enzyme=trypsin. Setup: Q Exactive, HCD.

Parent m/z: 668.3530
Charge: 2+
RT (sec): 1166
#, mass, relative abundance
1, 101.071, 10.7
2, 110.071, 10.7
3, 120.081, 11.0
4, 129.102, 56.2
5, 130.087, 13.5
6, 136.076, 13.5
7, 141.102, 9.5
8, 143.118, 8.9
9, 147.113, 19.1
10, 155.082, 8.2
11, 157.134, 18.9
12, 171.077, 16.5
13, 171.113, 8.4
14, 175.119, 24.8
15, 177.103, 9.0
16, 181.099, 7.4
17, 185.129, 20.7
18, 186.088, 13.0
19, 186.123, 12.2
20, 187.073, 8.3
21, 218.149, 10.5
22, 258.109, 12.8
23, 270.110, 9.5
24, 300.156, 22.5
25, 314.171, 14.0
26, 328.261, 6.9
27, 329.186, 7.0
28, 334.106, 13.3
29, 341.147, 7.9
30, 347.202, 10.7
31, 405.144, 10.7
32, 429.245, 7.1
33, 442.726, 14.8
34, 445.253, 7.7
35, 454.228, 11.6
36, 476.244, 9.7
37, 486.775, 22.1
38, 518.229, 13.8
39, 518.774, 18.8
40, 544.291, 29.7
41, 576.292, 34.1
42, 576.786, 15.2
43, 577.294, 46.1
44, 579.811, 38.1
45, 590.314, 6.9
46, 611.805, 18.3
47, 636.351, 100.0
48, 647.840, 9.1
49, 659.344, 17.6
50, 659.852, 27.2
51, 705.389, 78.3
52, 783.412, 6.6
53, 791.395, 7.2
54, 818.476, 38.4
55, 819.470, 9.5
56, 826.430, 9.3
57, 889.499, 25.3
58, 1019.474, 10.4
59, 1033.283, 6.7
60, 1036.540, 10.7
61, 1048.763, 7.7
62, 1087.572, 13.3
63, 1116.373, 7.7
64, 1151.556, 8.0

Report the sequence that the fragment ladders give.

With a charge of 2+, the precursor at m/z 668.3530 amounts to 1334.691 Da as a neutral molecule.

y ions: C-terminus first, starting mass water plus a proton (19.018):
y1 175.119: +156.101 = R
y3 347.202: +172.083 = a gap consistent with A + T
y4 476.244: +129.042 = E
y5 577.294: +101.050 = T
y6 705.389: +128.095 = K
y7 818.476: +113.087 = L/I
y8 889.499: +71.023 = A
y9 1036.540: +147.041 = M(+15.99)
y10 1151.556: +115.016 = D
From the final y ion to the whole peptide (MH+): 184.14 = unidentified residues

In the b series, reading runs from the N-terminus and begins at a proton (1.007):
b2 185.129: +184.122 = a gap consistent with A + L/I
b3 300.156: +115.027 = D
b5 518.229: +218.073 = a gap consistent with A + M(+15.99), or M + S

Partial sequence: <184.122>DM(ox)ALKTE<172.083>R. Leu and Ile weigh the same, so both are written L.

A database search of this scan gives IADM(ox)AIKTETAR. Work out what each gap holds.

184.122 Da is IA, whose residues add up to 184.121.
172.083 Da is TA, whose residues add up to 172.085.
Its calculated mass is 1334.686 Da, and the precursor gives 1334.691.

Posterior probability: 99%
Matched peaks: 175.119 = y1, 347.202 = y3, 476.244 = y4, 577.294 = y5, 705.389 = y6, 818.476 = y7, 889.499 = y8, 445.253 = y8++, 1036.540 = y9, 518.774 = y9++, 1151.556 = y10, 576.292 = y10++, 611.805 = y11++, 185.129 = b2, 300.156 = b3, 518.229 = b5, 486.775 = y9-CH4SO++, 1087.572 = y10-CH4SO, 544.291 = y10-CH4SO++, 579.811 = y11-CH4SO++, 454.228 = b5-CH4SO, 157.134 = a2, 636.351 = precursor-CH4SO++, 659.344 = precursor-H2O++, 334.106 = internal ADM(ox), 405.144 = internal ADM(ox)A, 659.852 = precursor-H2O++ isotope